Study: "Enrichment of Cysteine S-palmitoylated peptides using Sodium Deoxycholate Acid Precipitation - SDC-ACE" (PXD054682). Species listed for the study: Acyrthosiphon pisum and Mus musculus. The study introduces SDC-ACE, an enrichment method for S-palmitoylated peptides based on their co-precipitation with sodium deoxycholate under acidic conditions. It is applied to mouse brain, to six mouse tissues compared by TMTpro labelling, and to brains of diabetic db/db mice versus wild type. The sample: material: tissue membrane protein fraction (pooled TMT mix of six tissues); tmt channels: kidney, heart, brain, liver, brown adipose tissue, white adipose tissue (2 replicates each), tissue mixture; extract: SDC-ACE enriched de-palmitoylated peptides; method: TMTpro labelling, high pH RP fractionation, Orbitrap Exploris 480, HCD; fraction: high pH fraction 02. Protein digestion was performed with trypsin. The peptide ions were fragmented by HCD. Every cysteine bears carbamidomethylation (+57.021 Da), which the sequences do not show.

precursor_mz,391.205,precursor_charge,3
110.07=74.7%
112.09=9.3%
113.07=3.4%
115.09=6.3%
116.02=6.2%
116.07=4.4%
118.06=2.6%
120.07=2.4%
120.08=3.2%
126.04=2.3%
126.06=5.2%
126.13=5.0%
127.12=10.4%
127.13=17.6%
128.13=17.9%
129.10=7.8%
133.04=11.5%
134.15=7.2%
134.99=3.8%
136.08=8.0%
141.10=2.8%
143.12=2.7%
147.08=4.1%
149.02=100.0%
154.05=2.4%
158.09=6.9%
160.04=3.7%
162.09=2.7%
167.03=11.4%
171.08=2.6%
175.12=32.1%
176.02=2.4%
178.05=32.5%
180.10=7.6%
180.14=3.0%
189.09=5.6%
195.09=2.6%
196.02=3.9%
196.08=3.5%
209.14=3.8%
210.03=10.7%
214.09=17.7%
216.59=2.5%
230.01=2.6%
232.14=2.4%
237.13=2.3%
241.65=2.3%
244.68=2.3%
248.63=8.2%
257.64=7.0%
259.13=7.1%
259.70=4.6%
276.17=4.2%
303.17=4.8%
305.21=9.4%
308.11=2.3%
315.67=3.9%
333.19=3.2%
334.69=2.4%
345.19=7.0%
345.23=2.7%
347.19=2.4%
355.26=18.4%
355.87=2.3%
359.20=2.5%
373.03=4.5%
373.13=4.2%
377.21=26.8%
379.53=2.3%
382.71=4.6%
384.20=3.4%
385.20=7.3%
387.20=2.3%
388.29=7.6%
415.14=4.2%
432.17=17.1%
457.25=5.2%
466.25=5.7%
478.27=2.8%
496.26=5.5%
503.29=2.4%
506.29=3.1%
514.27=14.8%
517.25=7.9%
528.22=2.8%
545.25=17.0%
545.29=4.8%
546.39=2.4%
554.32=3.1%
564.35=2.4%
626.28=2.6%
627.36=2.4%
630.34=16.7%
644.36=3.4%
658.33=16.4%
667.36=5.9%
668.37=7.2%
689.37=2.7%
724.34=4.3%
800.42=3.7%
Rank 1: CDRLLHTTR - very high, 99%
Modifications: only the fixed ones | Molecular formula: C47H82N18O15S | Bonds covered: 7 of 8 | Species: Mus musculus | Measured neutral mass: 1170.593 Da | Order taken from the database: D2-R3
Peak assignments: imm H = 110.07, imm R-NH3 = 112.09, a(1) = 133.04, y(1)-NH3 = 158.09, y(1) = 175.12, b(3)++ = 216.59, y(4)-H2O++ = 248.63, y(4)++ = 257.64, y(2) = 276.17, y(3)-H2O = 359.20, y(3) = 377.21, precursor-H2O+++ = 385.20, b(3)-NH3 = 415.14, b(3) = 432.17, y(4)-H2O = 496.26, y(8)++ = 506.29, y(4) = 514.27, a(4) = 517.25, b(4)-NH3 = 528.22, b(4) = 545.25, y(5) = 627.36, a(5) = 630.34, b(5) = 658.33